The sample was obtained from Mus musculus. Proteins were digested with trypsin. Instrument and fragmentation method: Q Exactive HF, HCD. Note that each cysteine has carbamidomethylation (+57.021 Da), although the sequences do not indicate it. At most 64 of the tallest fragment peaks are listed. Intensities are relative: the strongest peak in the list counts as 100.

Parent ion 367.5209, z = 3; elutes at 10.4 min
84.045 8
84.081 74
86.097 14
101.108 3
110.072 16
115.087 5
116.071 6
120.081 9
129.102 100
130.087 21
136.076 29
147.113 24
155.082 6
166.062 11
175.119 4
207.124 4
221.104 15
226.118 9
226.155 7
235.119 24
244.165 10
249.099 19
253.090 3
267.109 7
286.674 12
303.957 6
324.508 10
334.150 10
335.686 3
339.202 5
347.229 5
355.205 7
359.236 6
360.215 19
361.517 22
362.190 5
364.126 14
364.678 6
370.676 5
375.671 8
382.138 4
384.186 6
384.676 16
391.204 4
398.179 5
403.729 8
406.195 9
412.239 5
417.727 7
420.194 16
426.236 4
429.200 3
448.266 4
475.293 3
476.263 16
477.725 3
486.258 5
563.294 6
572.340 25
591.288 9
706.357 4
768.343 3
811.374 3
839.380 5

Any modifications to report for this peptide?
Negative.

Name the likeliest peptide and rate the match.
1. EHDFRTAPK: very strong, 99%

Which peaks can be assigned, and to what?
m/z 84.05: E-H2O immonium
m/z 84.08: K-NH3 immonium
m/z 101.11: K immonium
m/z 110.07: H immonium
m/z 120.08: F immonium
m/z 129.10: y1-H2O
m/z 130.09: y1-NH3
m/z 147.11: y1
m/z 226.16: y2-H2O
m/z 244.17: y2
m/z 249.10: b2-H2O
m/z 267.11: b2
m/z 324.51: y8^3
m/z 334.15: b5-H2O^2
m/z 360.22: y6^2
m/z 361.52: p-H2O^3
m/z 364.13: b3-H2O
m/z 382.14: b3
m/z 384.68: b6-H2O^2
m/z 417.73: y7^2
m/z 420.19: b7-H2O^2
m/z 429.20: b7^2
m/z 476.26: int FRTA
m/z 477.73: b8^2
m/z 486.26: y8^2
m/z 768.34: b6-H2O
m/z 839.38: b7-H2O